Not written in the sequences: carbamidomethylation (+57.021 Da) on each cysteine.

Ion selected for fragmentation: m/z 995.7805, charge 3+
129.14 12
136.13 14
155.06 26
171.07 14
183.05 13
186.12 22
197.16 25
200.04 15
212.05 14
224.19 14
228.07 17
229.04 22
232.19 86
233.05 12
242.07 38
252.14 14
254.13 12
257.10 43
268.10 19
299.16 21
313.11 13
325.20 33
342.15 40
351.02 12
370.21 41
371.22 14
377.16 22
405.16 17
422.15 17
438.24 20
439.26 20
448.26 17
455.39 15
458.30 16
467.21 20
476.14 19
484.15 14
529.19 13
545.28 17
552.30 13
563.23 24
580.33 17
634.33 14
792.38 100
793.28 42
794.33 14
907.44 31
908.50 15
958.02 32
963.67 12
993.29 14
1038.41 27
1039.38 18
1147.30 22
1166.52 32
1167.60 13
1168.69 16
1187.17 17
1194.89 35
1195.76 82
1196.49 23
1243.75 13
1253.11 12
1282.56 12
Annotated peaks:
- y2 +GR, 232.19
- y4 +ED, 476.14
- y5 +S, 563.23
- y6 +A, 634.33
- y8 +GT, 792.38
- y9 +D, 907.44
- y10 +M, 1038.41
- y11 +K, 1166.52
- y15^3, 529.19
- y23^2, 1194.89
- b2 +LG, 171.07
- b3 +A, 242.07
- b4 +G, 299.16
- b5 +A, 370.21
- y5-H2O, 545.28
- b3-H2O, 224.19
- b7-NH3 or b13^2, 580.33
- imm. Y, 136.13
- b5 M+1, 371.22
- y8 M+1, 793.28
- y9 M+1, 908.50
- y10 M+1, 1039.38
- y11 M+1, 1167.60
Call: LGAGALNPGSYASLEDTSDKMDGTASEDGR
Estimated confidence: probable, 90%
Molecular formula: C121H193N35O51S | Theoretical neutral mass: 2984.3305 Da | Bond coverage: 14 of 29 | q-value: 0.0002 | Source protein: CLIP-associating protein 2 (Clasp2, Q99JD4) | Protein positions: 401-430 | Measured neutral mass: 2984.320 Da | Residues the ladder does not order: L1-G2, L6-N7, P8-E15, D16-D19, G23-T24, E27-D28, G29-R30

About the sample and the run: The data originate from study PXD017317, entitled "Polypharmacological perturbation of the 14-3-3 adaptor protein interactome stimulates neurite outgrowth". Organism of origin: Rattus norvegicus. E18 rat cortical neurons (7 DIV) lysed; GST-14-3-3ε WT or K49E pull-down with FC-A, FC-NCPC or ethanol; acid elution, tryptic digestion, StageTip desalting; nanoLC Orbitrap Fusion DDA, HCD, ion-trap MS2. Sample conditions: material: cortical neuron lysate; time: 7 days in vitro; extract: GST-14-3-3 epsilon pull-down. The protease here was trypsin. The measurements were made on Orbitrap Fusion. MS2 resolution: low (0.5 m/z tolerance).